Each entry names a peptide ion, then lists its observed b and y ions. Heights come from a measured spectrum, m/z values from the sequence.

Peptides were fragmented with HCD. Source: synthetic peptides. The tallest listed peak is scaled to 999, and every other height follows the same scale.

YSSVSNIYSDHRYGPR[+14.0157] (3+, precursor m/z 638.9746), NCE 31
189.1346 20 y1
251.1026 150 b2
338.1347 30 b3
400.2197 669 y6++
457.7332 20 y7++
501.2492 70 y8++
506.2722 20 y4
582.7809 310 y9++
639.3229 230 y10++
696.3444 260 y11++
739.8604 999 y12++
789.3946 270 y13++
799.4322 90 y6
832.9106 829 y14++
876.4266 529 y15++

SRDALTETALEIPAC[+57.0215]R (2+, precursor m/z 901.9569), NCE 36
175.1190 440 y1
244.1404 160 b2
335.1496 40 y2
359.1674 320 b3
406.1867 40 y3
430.2045 30 b4
437.7169 40 b8++
503.2395 699 y4
543.2885 50 b5
616.3235 629 y5
644.3362 30 b6
745.3661 240 y6
773.3788 180 b7
858.4502 230 y7
874.4265 110 b8
929.4873 240 y8
945.4636 200 b9
1030.5350 430 y9
1058.5476 140 b10
1159.5776 470 y10
1187.5902 999 b11
1260.6252 390 y11
1300.6743 300 b12
1373.7094 100 y12
1444.7465 170 y13
1468.7642 40 b14
1559.7734 90 y14

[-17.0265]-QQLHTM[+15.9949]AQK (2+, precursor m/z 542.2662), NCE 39
147.1128 999 y1
240.0979 789 b2
275.1714 190 y2
296.1479 40 b5++
346.2085 340 y3
353.1819 100 b3
366.1789 360 y6++
369.6656 130 b6++
422.7209 70 y7++
490.2408 979 b4
591.2885 949 b5
594.2916 470 y5
731.3505 240 y6
738.3239 639 b6
809.3610 380 b7
844.4346 40 y7
937.4196 80 b8

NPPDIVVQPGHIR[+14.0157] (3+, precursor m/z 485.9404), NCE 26
189.1346 60 y1
212.1030 130 b2
220.1424 20 y3++
297.1795 250 y5++
302.2187 30 y2
361.2088 10 y6++
410.7430 60 y7++
439.2776 50 y3
460.2773 110 y8++
496.2990 90 y4
516.8193 90 y9++
537.2667 20 b5
574.3328 100 y10++
593.3518 999 y5
622.8591 509 y11++
636.3351 150 b6
671.3855 50 y12++
721.4104 190 y6
735.4036 70 b7
820.4788 170 y7
919.5472 60 y8
1032.6312 20 y9